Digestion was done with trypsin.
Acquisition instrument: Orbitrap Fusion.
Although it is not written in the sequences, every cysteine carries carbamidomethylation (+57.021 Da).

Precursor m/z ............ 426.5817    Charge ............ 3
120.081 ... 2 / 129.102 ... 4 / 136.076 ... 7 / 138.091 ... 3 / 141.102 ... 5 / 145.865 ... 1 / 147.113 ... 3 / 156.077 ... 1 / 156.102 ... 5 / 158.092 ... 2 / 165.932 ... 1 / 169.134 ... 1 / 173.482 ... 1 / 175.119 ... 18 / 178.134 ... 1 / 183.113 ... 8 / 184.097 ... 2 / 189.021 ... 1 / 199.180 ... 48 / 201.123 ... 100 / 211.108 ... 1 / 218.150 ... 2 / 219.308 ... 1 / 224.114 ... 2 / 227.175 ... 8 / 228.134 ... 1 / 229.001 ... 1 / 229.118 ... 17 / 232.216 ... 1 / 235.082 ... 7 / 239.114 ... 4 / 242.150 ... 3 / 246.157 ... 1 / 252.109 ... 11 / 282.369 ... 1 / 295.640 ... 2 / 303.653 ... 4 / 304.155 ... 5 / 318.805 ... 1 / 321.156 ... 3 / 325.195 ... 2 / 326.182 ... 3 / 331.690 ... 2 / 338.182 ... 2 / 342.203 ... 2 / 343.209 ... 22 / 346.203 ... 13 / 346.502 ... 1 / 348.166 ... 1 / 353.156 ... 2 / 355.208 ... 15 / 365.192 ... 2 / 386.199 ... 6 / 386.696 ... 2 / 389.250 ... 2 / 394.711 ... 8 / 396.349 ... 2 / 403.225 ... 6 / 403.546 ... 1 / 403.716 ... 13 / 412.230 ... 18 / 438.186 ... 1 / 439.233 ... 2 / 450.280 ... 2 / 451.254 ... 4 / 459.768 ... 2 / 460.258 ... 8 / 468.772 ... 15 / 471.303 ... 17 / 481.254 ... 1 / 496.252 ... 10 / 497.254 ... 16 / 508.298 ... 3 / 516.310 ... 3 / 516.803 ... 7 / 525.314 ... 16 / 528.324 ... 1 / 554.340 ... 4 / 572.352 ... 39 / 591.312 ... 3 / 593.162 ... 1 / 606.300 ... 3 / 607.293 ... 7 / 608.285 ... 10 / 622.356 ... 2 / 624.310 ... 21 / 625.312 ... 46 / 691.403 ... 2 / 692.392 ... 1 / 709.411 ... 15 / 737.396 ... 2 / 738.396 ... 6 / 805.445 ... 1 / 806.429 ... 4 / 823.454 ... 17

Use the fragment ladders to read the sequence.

The precursor ion at m/z 426.5817 carries charge 3+, so its neutral mass is 1276.723 Da.

y series, read from the C-terminus, starting from water plus a proton (19.018):
y1 175.119: +156.101 = R
y2 246.157: +71.038 = A
y3 343.209: +97.052 = P
y4 471.303: +128.094 = K
y5 572.352: +101.049 = T
y6 709.411: +137.059 = H
y7 823.454: +114.043 = N
Delta (MH+ - last y): 454.28 = an unresolved gap

From the N-terminus, the b series, with one proton (1.007) as its origin:
b2 229.118: +228.111 = a mass that would fit D + L/I, or E + V, or M + P
b3 342.203: +113.085 = L/I

From b 342.203, y 823.454 and the neutral mass: 113.08 = L/I

So far the sequence reads [gap 228.111]LLNHTKPAR, with masses in place of the unread parts. Leu and Ile weigh the same, so both are written L.

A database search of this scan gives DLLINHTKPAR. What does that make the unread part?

The gap of 228.111 is DL, calculated 228.111.
Peptide mass: 1276.725 Da (calculated).

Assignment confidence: 0.99
Interpreted peaks: 158.092: y1-NH3 | 175.119: y1 | 199.180: internal-LL-CO | 201.123: a2 | 211.108: b2-H2O | 224.114: internal-NH-CO | 227.175: internal-LL | 228.134: internal-IN | 229.118: b2 | 239.114: internal-HT | 246.157: y2 | 252.109: internal-NH | 326.182: y3-NH3 | 342.203: b3 | 343.209: y3 | 346.203: y6-H2O(2+) | 353.156: internal-NHT | 355.208: y6(2+) | 365.192: internal-INH | 403.225: y7-H2O(2+) | 403.716: y7-NH3(2+) | 412.230: y7(2+) | 459.768: y8-H2O(2+) | 460.258: y8-NH3(2+) | 468.772: y8(2+) | 471.303: y4 | 481.254: internal-NHTK | 516.310: y9-H2O(2+) | 525.314: y9(2+) | 554.340: y5-H2O | 572.352: y5 | 691.403: y6-H2O | 709.411: y6 | 805.445: y7-H2O | 806.429: y7-NH3 | 823.454: y7